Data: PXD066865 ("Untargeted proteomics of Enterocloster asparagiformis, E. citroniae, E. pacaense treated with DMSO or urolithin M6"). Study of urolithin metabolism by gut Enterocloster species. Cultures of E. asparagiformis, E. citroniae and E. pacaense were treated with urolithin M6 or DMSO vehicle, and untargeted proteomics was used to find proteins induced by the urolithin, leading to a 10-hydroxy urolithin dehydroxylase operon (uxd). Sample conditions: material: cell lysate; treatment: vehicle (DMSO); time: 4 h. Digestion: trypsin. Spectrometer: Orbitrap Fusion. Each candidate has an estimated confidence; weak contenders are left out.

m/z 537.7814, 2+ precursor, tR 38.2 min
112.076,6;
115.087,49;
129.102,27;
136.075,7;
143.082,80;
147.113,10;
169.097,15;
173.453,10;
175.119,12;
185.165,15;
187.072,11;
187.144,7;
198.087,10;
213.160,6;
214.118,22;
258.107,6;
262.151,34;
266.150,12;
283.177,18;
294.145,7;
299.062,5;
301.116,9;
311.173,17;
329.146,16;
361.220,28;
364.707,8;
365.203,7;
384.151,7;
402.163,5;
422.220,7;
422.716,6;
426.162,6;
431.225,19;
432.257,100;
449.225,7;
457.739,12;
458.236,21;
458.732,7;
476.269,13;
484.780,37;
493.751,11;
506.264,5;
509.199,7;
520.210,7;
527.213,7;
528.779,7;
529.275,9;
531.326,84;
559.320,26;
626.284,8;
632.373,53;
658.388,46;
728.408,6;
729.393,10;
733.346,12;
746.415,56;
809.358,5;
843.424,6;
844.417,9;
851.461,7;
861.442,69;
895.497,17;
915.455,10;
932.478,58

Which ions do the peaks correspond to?
175.12 is y1 +R | 262.15 is y2 +S | 361.22 is y3 +V | 432.26 is y4 +A | 531.33 is y5 +V | 632.37 is y6 +T | 746.42 is y7 +N | 861.44 is y8 +D | 431.23 is y8(2+) | 932.48 is y9 +A | 143.08 is b2 +AA | 214.12 is b3 +A | 329.15 is b4 +D | 728.41 is y7-H2O | 729.39 is y7-NH3 | 364.71 is y7-H2O(2+) | 844.42 is y8-NH3 | 422.22 is y8-H2O(2+) | 422.72 is y8-NH3(2+) | 915.46 is y9-NH3 | 457.74 is y9-H2O(2+) | 493.75 is y10-NH3(2+) | 426.16 is b5-NH3 | 527.21 is b6-NH3 | 626.28 is b7-NH3 | 115.09 is a2 | 528.78 is p-H2O(2+) | 187.07 is int AD | 258.11 is int AAD | 301.12 is int ADN | 402.16 is int ADNT

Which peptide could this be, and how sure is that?
AAADNTVAVSR
Chance of being right: 99%
Close rivals: none

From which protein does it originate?
LCP family protein (WMQ36_20565, A0ABV1DAG0, Enterocloster hominis), residues 294 to 304.

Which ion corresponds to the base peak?
At m/z 432.257 the ion is y4, which denotes the last 4 residues (AVSR), charge 1+.

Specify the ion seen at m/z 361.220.
At m/z 361.220: y3, corresponding to the last 3 residues (VSR), charge 1+.